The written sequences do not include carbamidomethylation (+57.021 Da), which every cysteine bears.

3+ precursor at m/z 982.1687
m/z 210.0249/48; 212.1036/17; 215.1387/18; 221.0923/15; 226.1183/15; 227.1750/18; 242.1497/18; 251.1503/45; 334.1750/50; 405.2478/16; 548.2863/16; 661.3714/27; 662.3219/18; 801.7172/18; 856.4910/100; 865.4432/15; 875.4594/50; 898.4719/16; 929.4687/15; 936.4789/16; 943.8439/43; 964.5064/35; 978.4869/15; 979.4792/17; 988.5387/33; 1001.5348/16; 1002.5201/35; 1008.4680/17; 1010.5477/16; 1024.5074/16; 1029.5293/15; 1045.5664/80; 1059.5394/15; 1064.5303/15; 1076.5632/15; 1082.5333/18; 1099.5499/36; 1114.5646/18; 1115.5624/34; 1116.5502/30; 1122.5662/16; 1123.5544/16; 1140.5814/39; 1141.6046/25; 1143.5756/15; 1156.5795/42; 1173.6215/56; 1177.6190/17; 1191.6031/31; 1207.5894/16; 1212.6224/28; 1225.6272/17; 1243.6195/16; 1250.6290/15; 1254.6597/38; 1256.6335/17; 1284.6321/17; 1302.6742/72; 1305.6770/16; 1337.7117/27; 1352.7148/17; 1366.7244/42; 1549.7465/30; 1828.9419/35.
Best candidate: YGLVMTEAHLPSQTLEQGLDVLEIMR with an M+1 precursor [moderate]; alternatively YGLVMTEAHLPSQ[+0.9840]TLEQGLDVLEIMR [very weak]
Measured neutral mass: 2943.484 Da (M+1 peak)
Marked peaks for the first candidate: y4 at 548.2863 | y5 at 661.3714 | y7 at 875.4594 | y8 at 988.5387 | y9 at 1045.5664 | y10 at 1173.6215 | y11 at 1302.6742 | y16 at 1828.9419 | y23(2+) at 1305.6770 | b2 at 221.0923 | b3 at 334.1750 | b10 at 1115.5624 | b11 at 1212.6224 | b18(2+) at 978.4869

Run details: The sample originates from Homo sapiens. The sample: material: lung tissue; clinical group: adjacent non-malignant lung tissue; method: nanoLC-MS/MS, Q Exactive Plus, data-dependent, label-free. Proteolytic enzyme: trypsin. MS/MS fragmentation: HCD.